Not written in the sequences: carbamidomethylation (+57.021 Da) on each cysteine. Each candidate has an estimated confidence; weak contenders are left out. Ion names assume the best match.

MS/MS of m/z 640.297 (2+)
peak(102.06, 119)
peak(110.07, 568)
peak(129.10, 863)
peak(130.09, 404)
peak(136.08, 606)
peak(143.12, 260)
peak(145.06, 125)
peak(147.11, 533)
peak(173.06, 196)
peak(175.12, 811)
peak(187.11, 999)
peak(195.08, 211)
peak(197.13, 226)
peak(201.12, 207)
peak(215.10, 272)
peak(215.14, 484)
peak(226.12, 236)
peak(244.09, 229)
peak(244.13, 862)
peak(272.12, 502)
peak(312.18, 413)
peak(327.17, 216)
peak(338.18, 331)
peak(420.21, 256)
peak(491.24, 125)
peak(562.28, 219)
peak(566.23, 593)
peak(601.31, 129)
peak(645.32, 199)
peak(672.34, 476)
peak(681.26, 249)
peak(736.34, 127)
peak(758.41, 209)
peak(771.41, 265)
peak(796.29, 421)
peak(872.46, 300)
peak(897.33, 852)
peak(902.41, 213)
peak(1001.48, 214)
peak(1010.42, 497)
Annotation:
  147.11 y1 +K
  420.21 y4 +GSE
  491.24 y5 +A
  562.28 y6 +A
  215.10 b2 +DV
  129.10 y1-H2O
  130.09 y1-NH3
  645.32 y7-CH4SO
  758.41 y8-CH4SO
  1001.48 y10-CH4SO
  187.11 a2
  102.06 immonium E
Proposed peptide: DVNELM(ox)AAGSEK
Probability correct: 90%
Calculated mass: 1278.5762 Da; Explained intensity: 29%; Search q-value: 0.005; From protein: Uncharacterized protein (PTTT1_LOCUS20092, A0A8J9TBP3); Residues: 49-60; Observed mass: 1278.579 Da; Order not fixed by the main ion series: D1-V2, N3-M6, G9-E11

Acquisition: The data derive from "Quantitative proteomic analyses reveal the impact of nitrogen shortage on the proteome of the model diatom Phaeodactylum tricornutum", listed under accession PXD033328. Sample source (organism): Phaeodactylum tricornutum. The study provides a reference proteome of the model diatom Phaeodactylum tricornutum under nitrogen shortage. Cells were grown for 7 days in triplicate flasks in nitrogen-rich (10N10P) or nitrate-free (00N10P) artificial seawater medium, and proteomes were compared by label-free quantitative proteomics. Conditions of this sample: strain: Pt1 CCMP2561; material: cells; time: 7 days. The protease here was trypsin. Setup: Q Exactive HF, HCD.